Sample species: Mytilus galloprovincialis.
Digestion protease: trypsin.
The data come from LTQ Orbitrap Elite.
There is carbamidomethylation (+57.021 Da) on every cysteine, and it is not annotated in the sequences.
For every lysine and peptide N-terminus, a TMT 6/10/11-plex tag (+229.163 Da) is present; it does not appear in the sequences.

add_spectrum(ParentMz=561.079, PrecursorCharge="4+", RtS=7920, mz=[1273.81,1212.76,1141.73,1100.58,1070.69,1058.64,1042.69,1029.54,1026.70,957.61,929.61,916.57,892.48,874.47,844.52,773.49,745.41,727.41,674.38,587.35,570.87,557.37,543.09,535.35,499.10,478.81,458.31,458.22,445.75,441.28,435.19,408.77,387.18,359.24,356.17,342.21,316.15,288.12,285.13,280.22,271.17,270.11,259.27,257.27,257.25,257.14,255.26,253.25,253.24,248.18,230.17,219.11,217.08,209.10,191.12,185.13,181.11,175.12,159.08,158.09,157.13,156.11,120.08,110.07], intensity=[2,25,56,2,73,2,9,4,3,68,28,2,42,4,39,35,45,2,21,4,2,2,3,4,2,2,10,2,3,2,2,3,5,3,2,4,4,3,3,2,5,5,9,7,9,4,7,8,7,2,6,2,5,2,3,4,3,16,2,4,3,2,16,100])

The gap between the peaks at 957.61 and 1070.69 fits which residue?
The gap equals 113.08 and corresponds to leucine or isoleucine (L/I), which has a residue mass of 113.08.

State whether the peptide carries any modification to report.
No modification to report.

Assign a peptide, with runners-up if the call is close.
KADAILAAHFASEVALR
How sure: firm, 99%

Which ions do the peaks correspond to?
110.07 [imm H]; 120.08 [imm F]; 157.13 [int AI-CO]; 158.09 [y1-NH3]; 159.08 [int AS]; 175.12 [y1]; 181.11 [int AH-CO]; 185.13 [int AI]; 191.12 [int FA-CO]; 209.10 [int AH]; 217.08 [int SE]; 219.11 [int FA]; 230.17 [tag ion]; 257.14 [int HF-CO]; 270.11 [int ASE-H2O]; 271.17 [y2-NH3]; 285.13 [int HF]; 288.12 [int ASE]; 316.15 [int SEV]; 342.21 [y3-NH3]; 356.17 [int AHF]; 359.24 [y3]; 387.18 [int ASEV]; 435.19 [int FASE]; 441.28 [y4-NH3]; 458.31 [y4]; 587.35 [y5]; 674.38 [y6]; 727.41 [y7-H2O]; 745.41 [y7]; 773.49 [b3]; 844.52 [b4]; 874.47 [y8-H2O]; 892.48 [y8]; 929.61 [a5]; 957.61 [b5]; 1029.54 [y9]; 1042.69 [a6]; 1070.69 [b6]; 1100.58 [y10]; 1141.73 [b7]; 1212.76 [b8]

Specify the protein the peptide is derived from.
Peptidase M24 domain-containing protein (MGAL_10B088931, A0A8B6DFV3), residues 138 to 154.

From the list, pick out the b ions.
b3, b4, b5, b6, b7 and b8.

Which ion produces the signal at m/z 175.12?
The peak at m/z 175.12 is y1: the last residue (R), charge 1+.